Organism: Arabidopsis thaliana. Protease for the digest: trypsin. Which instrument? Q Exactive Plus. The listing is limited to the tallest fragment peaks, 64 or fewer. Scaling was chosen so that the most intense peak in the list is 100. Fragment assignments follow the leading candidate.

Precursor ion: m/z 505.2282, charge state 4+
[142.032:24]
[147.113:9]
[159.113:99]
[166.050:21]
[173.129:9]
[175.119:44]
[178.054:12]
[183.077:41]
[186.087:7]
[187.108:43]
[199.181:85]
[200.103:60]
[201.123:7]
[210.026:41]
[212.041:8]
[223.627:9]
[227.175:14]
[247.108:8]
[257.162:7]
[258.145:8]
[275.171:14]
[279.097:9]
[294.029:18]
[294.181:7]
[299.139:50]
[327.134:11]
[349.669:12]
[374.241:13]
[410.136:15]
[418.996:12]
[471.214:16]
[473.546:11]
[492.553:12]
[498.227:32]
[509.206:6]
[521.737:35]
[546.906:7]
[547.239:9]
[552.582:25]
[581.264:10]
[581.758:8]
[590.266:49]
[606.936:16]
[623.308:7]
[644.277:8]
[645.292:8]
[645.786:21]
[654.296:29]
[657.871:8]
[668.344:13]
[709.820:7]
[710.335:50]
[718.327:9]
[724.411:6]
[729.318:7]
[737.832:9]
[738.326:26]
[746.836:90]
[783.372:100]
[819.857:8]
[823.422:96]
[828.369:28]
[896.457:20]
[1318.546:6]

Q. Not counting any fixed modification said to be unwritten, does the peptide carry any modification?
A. No, none to report.

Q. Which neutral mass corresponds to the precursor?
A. Result 2016.884 Da; calc: (m/z − 1.00728) × 4.

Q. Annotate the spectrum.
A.
mz,ion
175.119,y1
223.627,y3++
349.669,y5++
471.214,y8++
521.737,y9++
590.266,y10++
654.296,y11++
718.327,y12++
746.836,y13++
498.227,y13+++
828.369,y14++
552.582,y14+++
606.936,y15+++
200.103,b2
729.318,b13++
581.264,y10-H2O++
581.758,y10-NH3++
645.292,y11-H2O++
645.786,y11-NH3++
737.832,y13-H2O++
738.326,y13-NH3++
819.857,y14-NH3++
183.077,b2-NH3
509.206,b4-NH3
186.087,internal GQ
299.139,internal YY-CO
327.134,internal YY

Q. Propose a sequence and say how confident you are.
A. AQYYGQQHTGGEHDRDR
Certainty: 0.99

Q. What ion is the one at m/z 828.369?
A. m/z 828.369 corresponds to y14++, i.e. the last 14 residues (YGQQHTGGEHDRDR), charge 2+.

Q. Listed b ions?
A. b2 and b13.

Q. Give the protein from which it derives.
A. Oleosin 18.5 kDa (At4g25140, P29525), residues 149 to 165; number of other genes with the same peptide: 1.